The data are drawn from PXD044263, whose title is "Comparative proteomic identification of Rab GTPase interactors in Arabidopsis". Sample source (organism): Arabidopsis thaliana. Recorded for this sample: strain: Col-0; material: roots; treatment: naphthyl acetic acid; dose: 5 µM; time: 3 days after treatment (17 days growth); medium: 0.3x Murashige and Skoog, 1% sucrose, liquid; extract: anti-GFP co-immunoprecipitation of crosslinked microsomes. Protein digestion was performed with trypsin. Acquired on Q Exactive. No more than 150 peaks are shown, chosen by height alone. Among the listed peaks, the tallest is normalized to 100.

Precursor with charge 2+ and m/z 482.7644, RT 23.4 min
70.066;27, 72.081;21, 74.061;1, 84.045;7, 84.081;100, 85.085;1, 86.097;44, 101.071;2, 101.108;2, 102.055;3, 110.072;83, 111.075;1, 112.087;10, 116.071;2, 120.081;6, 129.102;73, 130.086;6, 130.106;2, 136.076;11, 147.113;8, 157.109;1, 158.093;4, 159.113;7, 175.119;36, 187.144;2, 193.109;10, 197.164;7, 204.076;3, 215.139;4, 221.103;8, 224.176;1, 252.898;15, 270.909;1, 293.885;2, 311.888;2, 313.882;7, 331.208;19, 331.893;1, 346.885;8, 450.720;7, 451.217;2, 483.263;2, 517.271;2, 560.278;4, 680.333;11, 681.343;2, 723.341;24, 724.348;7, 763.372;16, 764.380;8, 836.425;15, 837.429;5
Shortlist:
1. KLYNDGVR	99%
PTMs: none; Chemical formula: C42H69N13O13; Precursor error: +0.5 ppm; Backbone bonds with an ion: 5 of 7; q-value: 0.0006; Neutral mass: 963.514 Da
Peaks accounted for:
imm(K-NH3): 84.081
imm(L/I): 86.097
y1: 175.119
y6: 723.341
imm(V): 72.081
y3: 331.208
y7: 836.425
imm(Y): 136.076
imm(R-NH3): 112.087
y6 M+1: 724.348
y7 M+1: 837.429
y1-NH3: 158.093
y5: 560.278
a1: 101.108
b2-H2O: 224.176
imm(K-NH3) M+1: 85.085
y1-H2O: 157.109